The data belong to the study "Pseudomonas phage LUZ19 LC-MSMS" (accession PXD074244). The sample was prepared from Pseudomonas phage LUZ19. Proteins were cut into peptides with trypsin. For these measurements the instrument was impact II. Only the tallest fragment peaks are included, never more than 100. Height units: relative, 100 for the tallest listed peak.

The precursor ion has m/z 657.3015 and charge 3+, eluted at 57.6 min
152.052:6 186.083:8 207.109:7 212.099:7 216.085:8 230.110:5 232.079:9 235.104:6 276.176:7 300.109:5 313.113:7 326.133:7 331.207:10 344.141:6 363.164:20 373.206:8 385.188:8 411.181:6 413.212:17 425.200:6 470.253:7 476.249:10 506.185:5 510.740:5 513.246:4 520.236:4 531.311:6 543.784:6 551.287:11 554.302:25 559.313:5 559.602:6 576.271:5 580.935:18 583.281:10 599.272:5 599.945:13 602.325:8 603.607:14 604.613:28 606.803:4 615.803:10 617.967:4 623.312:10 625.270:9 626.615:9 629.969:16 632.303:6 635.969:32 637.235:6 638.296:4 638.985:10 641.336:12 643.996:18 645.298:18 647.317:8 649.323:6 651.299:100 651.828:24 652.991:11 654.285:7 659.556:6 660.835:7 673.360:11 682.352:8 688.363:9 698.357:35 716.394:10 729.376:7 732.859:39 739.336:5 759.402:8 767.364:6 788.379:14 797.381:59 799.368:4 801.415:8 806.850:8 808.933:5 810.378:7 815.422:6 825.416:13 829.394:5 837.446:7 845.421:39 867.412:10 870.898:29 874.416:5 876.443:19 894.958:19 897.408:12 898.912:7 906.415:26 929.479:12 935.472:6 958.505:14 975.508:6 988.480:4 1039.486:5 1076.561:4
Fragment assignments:
precursor-H2O+++ 651.299
y13++ 797.381
y12++ 732.859
precursor-CH4SO+++ 635.969
y14++ 870.898
y15+++ 604.613
y15++ 906.415
y14+++ 580.935
y7++ 413.212
y13-H2O++ 788.379
y7 825.416
y15-H2O++ 897.408
y9++ 551.287
y3 331.207
y10++ 615.803
y6 688.363
b3-H2O 212.099
y15-CH4SO++ 874.416
b3 230.110
y5 559.313
b5 506.185
y8 988.480
y16+++ 638.296
y10-H2O++ 606.803
First choice: GTAM(+15.99)EYAELYHEIDGVR [0.99]
Formula: C85H128N22O30S
Calculated mass: 1968.8887 Da
Precursor error: -3.1 ppm
Cleavages seen: 12 of 16
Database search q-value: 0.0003
Source protein: Head-tail connector protein (gp30, A9J7B4)
Protein positions: 209-225
Neutral mass: 1968.883 Da